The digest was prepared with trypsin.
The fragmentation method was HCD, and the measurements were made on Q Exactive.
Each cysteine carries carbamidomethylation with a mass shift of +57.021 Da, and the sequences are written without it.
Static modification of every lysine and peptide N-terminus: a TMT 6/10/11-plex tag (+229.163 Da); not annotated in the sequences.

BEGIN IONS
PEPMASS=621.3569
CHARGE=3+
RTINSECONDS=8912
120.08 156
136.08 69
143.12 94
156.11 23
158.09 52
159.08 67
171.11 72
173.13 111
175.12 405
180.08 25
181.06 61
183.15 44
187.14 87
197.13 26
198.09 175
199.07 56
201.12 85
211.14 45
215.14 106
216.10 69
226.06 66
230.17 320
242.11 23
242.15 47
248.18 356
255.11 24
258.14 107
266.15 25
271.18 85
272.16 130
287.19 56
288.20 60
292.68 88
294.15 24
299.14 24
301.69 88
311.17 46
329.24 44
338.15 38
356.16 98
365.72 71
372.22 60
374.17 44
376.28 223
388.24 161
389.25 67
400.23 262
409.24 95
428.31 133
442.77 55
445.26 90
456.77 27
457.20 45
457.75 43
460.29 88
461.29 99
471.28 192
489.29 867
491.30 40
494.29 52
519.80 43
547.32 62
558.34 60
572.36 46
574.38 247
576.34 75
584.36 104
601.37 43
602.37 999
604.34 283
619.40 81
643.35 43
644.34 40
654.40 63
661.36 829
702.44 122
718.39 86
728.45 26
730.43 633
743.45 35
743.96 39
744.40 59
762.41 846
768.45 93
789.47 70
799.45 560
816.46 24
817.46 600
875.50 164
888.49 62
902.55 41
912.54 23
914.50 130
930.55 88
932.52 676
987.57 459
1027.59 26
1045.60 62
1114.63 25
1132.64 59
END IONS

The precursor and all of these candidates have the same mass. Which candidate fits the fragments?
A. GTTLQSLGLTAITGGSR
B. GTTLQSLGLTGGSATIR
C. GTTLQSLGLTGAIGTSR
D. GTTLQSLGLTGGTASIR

It is B, GTTLQSLGLTGGSATIR. The counts of b and y ions that match are 15 for A, 20 for B, 16 for C and 18 for D.

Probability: 0.99
Fragment ions: 175.12 y1 +R | 288.20 y2 +I | 389.25 y3 +T | 460.29 y4 +A | 547.32 y5 +S | 604.34 y6 +G | 661.36 y7 +G | 762.41 y8 +T | 875.50 y9 +L | 932.52 y10 +G | 1045.60 y11 +L | 1132.64 y12 +S | 287.19 b1 +G | 388.24 b2 +T | 489.29 b3 +T | 602.37 b4 +L | 730.43 b5 +Q | 817.46 b6 +S | 930.55 b7 +L | 987.57 b8 +G | 158.09 y1-NH3 | 271.18 y2-NH3 | 372.22 y3-NH3 | 643.35 y7-H2O | 644.34 y7-NH3 | 744.40 y8-H2O | 914.50 y10-H2O | 457.75 y10-H2O²⁺ | 1027.59 y11-H2O | 1114.63 y12-H2O | 471.28 b3-H2O | 584.36 b4-H2O | 799.45 b6-H2O | 912.54 b7-H2O | 461.29 a3 | 574.38 a4 | 702.44 a5 | 789.47 a6 | 902.55 a7 | 143.12 int(LG-CO) | 159.08 int(TG) | 171.11 int(LG) | 173.13 int(SL-CO) | 187.14 int(TL-CO) | 197.13 int(TL-H2O) | 198.09 int(QS-H2O) | 201.12 int(SL) | 215.14 int(TL) | 216.10 int(QS) | 242.15 int(LQ) | 258.14 int(SLG) | 272.16 int(GLT) | 230.17 cleaved tag